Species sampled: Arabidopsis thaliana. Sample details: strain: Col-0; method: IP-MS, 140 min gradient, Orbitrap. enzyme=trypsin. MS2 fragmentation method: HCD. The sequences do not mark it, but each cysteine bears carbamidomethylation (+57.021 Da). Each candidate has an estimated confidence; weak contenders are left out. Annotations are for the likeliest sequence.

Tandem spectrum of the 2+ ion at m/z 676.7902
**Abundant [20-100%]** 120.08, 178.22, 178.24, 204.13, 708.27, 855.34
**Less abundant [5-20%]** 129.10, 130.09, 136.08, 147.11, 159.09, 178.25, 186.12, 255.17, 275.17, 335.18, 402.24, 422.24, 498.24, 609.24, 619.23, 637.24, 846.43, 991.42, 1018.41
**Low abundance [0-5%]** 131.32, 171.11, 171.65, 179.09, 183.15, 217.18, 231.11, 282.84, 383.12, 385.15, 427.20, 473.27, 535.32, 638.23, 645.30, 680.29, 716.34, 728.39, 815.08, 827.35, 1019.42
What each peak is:
147.11	y(1)+
204.13	y(2)+
335.18	y(3)+
498.24	y(4)+
645.30	y(5)+
716.34	y(6)+
427.20	y(7)++
637.24	b(5)+
708.27	b(6)+
855.34	b(7)+
1018.41	b(8)+
129.10	y(1)-H2O+
130.09	y(1)-NH3+
186.12	y(2)-H2O+
619.23	b(5)-H2O+
385.15	a(3)+
609.24	a(5)+
827.35	a(7)+
120.08	immonium F
136.08	immonium Y
159.09	immonium W
Proposed sequence: (-17.03)-QDWSHAFYMGK, 0.99
Modifications: cyclisation to pyroglutamate on the N-terminus | Cleavages seen: 7 of 10 | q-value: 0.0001 | Residues the ladder does not order: Q1-S4